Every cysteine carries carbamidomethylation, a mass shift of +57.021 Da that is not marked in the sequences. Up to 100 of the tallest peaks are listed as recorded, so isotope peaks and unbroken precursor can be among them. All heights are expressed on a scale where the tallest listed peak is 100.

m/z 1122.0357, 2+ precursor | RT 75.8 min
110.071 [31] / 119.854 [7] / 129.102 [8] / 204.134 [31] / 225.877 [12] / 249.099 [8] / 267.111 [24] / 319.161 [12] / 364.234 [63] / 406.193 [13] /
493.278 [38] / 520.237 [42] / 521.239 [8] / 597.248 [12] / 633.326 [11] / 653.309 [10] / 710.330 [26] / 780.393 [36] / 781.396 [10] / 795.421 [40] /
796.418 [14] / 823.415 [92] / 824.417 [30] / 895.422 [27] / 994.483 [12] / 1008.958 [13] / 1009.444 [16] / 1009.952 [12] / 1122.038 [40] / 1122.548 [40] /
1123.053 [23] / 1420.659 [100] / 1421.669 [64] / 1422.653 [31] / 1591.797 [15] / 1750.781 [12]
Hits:
#1 LLHECGLPVDDVDFINSDGK (0.99)
Share of listed intensity explained: 89% | Bond coverage: 14 of 19 | From protein: Aldehyde dehydrogenase domain-containing protein (ADH12A1, A0A3Q7H0W4) | Position in protein: 245-264 | Observed mass: 2242.057 Da | Stretches of unproven order: P8-D11, G19-K20
Fragment assignments:
y13+	1420.66
b7+	823.42
y13+ iso1	1421.67
b3+	364.23
y5+	520.24
precursor++	1122.04
a7+	795.42
precursor++ iso1	1122.55
b4+	493.28
y7+	780.39
H immonium	110.07
y2+	204.13
b7+ iso1	824.42
y8+	895.42
b6+	710.33
int HE	267.11
precursor++ iso2	1123.05
a7+ iso1	796.42
y18++	1008.96
y4+	406.19
y3+	319.16
y9+	994.48
y16+	1750.78
y6+	633.33
y7+ iso1	781.40
b5+	653.31
y5+ iso1	521.24
y1-H2O+	129.10
int HE-H2O	249.10

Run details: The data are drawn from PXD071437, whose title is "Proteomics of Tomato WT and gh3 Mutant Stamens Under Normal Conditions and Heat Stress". The sample analysed here came from Solanum lycopersicum. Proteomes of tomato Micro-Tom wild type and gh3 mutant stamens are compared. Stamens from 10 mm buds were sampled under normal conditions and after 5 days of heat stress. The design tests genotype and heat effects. Experimental condition: strain: Micro-Tom; material: stamens from 10 mm floral buds. Digest: trypsin. Tandem mass spectra were obtained on Q Exactive.